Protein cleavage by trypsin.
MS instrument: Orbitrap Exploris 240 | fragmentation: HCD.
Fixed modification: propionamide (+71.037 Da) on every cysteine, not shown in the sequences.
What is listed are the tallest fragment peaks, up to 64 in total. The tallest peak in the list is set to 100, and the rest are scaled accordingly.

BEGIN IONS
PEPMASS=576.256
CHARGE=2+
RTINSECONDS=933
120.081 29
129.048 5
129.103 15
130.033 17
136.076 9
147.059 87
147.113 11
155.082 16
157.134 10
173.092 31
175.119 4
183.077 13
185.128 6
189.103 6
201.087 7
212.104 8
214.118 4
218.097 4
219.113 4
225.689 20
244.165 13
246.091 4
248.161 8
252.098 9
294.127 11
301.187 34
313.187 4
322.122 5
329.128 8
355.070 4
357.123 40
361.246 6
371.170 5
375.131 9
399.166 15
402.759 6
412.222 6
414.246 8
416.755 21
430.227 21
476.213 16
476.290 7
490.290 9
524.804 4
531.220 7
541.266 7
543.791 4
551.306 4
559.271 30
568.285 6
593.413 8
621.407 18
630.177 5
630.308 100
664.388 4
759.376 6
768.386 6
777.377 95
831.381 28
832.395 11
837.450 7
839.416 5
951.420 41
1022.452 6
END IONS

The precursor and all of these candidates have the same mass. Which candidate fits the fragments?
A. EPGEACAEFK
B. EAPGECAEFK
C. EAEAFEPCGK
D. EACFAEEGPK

Select D (EACFAEEGPK). b and y ions that find a matching peak: 2 for A, 5 for B, 5 for C and 12 for D.

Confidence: 0.99
Annotated peaks: {"630.308": "y6+", "777.377": "y7+", "951.420": "y8+", "357.123": "b3-H2O+", "301.187": "y3+", "173.092": "a2+", "559.271": "y5+", "120.081": "imm. F", "430.227": "y4+", "155.082": "int GP", "476.213": "y8++", "129.103": "y1-H2O+", "183.077": "b2-H2O+", "244.165": "y2+", "147.113": "y1+", "294.127": "int CF-CO", "375.131": "b3+", "541.266": "y5-H2O+", "201.087": "b2+", "759.376": "y7-H2O+", "412.222": "y4-H2O+", "1022.452": "y9+", "322.122": "int CF", "218.097": "int AC-CO", "219.113": "int FA", "246.091": "int AC"}